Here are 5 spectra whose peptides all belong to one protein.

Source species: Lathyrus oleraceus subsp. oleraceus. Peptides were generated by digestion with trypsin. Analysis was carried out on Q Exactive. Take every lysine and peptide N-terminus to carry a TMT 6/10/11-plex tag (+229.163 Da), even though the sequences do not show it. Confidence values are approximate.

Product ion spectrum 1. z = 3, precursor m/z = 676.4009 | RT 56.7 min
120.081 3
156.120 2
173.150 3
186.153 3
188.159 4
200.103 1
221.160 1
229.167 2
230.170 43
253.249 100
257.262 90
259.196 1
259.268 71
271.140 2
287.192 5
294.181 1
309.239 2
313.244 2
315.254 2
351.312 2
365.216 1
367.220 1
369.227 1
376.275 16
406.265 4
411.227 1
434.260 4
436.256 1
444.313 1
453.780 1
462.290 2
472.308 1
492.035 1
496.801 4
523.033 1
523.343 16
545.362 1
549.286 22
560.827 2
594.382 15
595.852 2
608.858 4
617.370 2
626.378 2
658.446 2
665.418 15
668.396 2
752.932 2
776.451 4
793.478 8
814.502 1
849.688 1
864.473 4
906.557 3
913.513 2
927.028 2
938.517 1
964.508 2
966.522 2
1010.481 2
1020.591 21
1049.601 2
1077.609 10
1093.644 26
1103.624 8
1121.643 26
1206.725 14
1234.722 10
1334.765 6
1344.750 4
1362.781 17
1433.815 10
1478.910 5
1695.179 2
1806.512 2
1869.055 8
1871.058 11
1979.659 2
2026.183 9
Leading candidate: GFDKNTIQAAFK, 0.99
Ion assignments:
y1 376.275
y2 523.343
y3 594.382
y4 665.418
y5 793.478
y9 1478.910
b1 287.192
b2 434.260
b3 549.286
b4++ 453.780
b5 1020.591
b6 1121.643
b7 1234.722
b8 1362.781
b9 1433.815
b10++ 752.932
y5-NH3 776.451
b6-H2O 1103.624
b7-H2O++ 608.858
a1 259.196
a2 406.265
a6 1093.644
a7 1206.725
internal-QAA 271.140
imm F 120.081
whole tag 230.170

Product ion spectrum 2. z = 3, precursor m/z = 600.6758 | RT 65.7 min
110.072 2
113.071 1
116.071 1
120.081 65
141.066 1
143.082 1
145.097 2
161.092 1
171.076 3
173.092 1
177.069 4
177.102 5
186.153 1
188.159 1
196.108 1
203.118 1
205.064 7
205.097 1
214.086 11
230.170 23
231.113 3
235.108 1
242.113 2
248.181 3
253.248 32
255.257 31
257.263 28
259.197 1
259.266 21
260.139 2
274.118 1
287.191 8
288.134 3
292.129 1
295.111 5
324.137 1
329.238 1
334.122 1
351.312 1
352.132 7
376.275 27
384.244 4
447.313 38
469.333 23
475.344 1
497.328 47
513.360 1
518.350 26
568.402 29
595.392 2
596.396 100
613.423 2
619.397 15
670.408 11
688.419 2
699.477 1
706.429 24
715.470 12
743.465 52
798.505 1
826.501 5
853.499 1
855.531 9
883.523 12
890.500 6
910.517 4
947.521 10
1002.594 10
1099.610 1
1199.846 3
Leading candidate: GPLVFM[Oxidation]GFSTAAK, 0.99
Ion assignments:
y1 376.275
y2 447.313
y3 518.350
y4 619.397
y5 706.429
y6 853.499
y7 910.517
b1 287.191
b2 384.244
b3 497.328
b4 596.396
b5 743.465
b6 890.500
b7 947.521
y5-H2O 688.419
b6-CH4SO 826.501
b7-CH4SO 883.523
a1 259.197
a3 469.333
a4 568.402
a5 715.470
internal-AA 143.082
internal-TA-CO 145.097
internal-TA 173.092
internal-M[Oxidation]G-CO 177.069
internal-GF-CO 177.102
internal-M[Oxidation]G 205.064
internal-GF 205.097
internal-FS 235.108
internal-GFS-H2O 274.118
internal-GFS 292.129
internal-FM[Oxidation] 295.111
internal-FM[Oxidation]G 352.132
imm F 120.081
whole tag 230.170

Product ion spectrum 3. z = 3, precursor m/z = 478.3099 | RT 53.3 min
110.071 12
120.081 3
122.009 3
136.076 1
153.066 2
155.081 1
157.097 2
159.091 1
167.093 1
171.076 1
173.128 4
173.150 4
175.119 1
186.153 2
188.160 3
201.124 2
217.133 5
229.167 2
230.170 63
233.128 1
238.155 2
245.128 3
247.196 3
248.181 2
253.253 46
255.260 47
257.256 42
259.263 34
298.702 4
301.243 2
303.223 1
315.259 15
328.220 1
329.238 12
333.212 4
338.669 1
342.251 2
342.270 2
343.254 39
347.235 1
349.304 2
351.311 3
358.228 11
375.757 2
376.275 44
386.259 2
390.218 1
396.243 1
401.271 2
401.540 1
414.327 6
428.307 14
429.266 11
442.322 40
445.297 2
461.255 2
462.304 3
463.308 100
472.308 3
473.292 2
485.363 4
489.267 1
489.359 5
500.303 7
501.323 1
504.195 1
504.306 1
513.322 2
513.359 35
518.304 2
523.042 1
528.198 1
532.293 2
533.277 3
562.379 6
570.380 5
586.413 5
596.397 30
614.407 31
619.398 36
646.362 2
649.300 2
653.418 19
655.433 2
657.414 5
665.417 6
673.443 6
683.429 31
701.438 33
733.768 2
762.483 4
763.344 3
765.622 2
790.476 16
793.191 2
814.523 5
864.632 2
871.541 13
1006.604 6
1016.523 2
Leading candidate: IVATSLGVSK, 0.99
Ion assignments:
y1 376.275
y2 463.308
y3 562.379
y4 619.398
b1 343.254
b2 442.322
b3 513.359
b4 614.407
b5 701.438
b6 814.523
b7 871.541
y2-H2O 445.297
y5-NH3++ 358.228
b4-H2O 596.397
b5-H2O 683.429
a1 315.259
a2 414.327
a3 485.363
a4 586.413
a5 673.443
p-H2O+++ 472.308
internal-GV 157.097
internal-SL-CO 173.128
internal-SL 201.124
whole tag 230.170

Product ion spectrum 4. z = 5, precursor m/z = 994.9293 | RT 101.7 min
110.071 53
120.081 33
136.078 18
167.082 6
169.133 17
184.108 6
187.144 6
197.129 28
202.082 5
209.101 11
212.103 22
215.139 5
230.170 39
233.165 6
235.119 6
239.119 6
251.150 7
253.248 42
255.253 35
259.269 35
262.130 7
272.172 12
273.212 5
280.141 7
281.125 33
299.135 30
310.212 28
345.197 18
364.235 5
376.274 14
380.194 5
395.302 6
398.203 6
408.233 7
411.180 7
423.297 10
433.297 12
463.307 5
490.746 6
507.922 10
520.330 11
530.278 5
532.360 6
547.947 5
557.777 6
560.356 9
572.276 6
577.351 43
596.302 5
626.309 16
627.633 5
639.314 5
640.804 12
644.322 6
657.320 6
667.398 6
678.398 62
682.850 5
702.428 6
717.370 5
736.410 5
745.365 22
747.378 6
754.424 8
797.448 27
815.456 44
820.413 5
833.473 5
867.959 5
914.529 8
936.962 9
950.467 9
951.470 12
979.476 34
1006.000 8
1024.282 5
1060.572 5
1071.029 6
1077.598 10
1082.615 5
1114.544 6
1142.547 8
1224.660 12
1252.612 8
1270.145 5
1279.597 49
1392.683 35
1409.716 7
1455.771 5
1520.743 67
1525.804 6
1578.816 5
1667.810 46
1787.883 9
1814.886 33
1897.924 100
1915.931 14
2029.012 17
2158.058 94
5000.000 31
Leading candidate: DGQNTPHYHLQFFTLEPNSVFLPVLLHAAMVFYVHTGSGK, 0.99
Ion assignments:
y1 376.274
y2 433.297
y3 520.330
y4 577.351
y5 678.398
y6 815.456
y6++ 408.233
y7 914.529
y8 1077.598
y9 1224.660
y12 1525.804
b1 345.197
b3 530.278
b4 644.322
b5 745.365
b7 979.476
b8 1142.547
b9 1279.597
b10 1392.683
b11 1520.743
b12 1667.810
b13 1814.886
b14 1915.931
b14+++ 639.314
b15 2029.012
b16 2158.058
y6-H2O 797.448
y8-NH3 1060.572
y13-H2O 1578.816
b4-H2O 626.309
b14-H2O 1897.924
b15-H2O++ 1006.000
b16-NH3++ 1071.029
a5 717.370
a8 1114.544
internal-PV-CO 169.133
internal-PN-CO 184.108
internal-TL-CO 187.144
internal-PV 197.129
internal-NS 202.082
internal-HA 209.101
internal-PN 212.103
internal-TL 215.139
internal-PH 235.119
internal-HL 251.150
internal-HAA 280.141
internal-PNS-H2O 281.125
internal-PNS 299.135
internal-LPV 310.212
internal-LLH 364.235
internal-PNSV 398.203
internal-HAAM 411.180
internal-LPVL 423.297
internal-PVLLH 560.356
imm H 110.071
imm F 120.081
imm Y 136.078
whole tag 230.170

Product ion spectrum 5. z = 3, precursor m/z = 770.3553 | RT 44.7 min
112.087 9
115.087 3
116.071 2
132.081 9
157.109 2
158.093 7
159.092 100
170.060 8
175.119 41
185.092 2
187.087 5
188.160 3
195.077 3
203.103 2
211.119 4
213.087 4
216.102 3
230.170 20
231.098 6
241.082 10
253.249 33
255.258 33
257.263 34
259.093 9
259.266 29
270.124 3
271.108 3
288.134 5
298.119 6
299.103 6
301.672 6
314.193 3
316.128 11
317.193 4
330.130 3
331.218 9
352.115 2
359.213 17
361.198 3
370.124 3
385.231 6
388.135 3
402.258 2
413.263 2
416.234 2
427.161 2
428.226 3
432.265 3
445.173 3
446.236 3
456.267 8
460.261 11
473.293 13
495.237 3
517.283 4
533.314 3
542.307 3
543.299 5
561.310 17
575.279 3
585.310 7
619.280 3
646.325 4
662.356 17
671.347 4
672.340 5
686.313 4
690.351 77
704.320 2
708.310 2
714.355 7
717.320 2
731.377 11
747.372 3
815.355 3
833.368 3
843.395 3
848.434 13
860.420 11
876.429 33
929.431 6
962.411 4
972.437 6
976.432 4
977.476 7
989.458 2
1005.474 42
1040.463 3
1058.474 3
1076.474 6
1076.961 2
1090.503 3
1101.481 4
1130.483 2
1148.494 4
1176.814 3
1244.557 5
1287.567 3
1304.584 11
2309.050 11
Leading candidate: ETTEWEWEEEEEAARR, 0.99
Ion assignments:
y1 175.119
y2 331.218
y3 402.258
y4 473.293
y5++ 301.672
y6 731.377
y7 860.420
y8 989.458
y8++ 495.237
y10 1304.584
y11++ 717.320
b1 359.213
b2 460.261
b3 561.310
b4 690.351
b5 876.429
b6 1005.474
y1-H2O 157.109
y1-NH3 158.093
y2-NH3 314.193
y3-NH3 385.231
y4-NH3 456.267
y5-NH3 585.310
y6-NH3 714.355
y7-NH3 843.395
y8-NH3 972.437
y9-NH3 1101.481
y10-NH3 1287.567
y11-H2O++ 708.310
b3-H2O 543.299
b4-H2O 672.340
a2 432.265
a3 533.314
a4 662.356
a5 848.434
a6 977.476
p 2309.050
internal-TT-H2O 185.092
internal-TT 203.103
internal-TE-H2O 213.087
internal-TE 231.098
internal-EE-H2O 241.082
internal-EE 259.093
internal-EW-CO 288.134
internal-EW-H2O 298.119
internal-EW 316.128
internal-EEA 330.130
internal-EEE-H2O 370.124
internal-EEE 388.135
internal-EWE-H2O 427.161
internal-EAAR 428.226
internal-EWE 445.173
imm R-NH3 112.087
imm W 159.092
whole tag 230.170

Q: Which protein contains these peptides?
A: Cupin type-1 domain-containing protein (KIW84_024656, A0A9D5BCZ9, Pisum sativum).

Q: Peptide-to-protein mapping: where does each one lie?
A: DGQNTPHYHLQFFTLEPNSVFLPVLLHAAMVFYVHTGSGK (70-109), GFDKNTIQAAFK (180-191), GPLVFMGFSTAAK (352-364), IVATSLGVSK (385-394), ETTEWEWEEEEEAARR (778-793).

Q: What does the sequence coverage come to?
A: Covered residues: 91/822 (11%).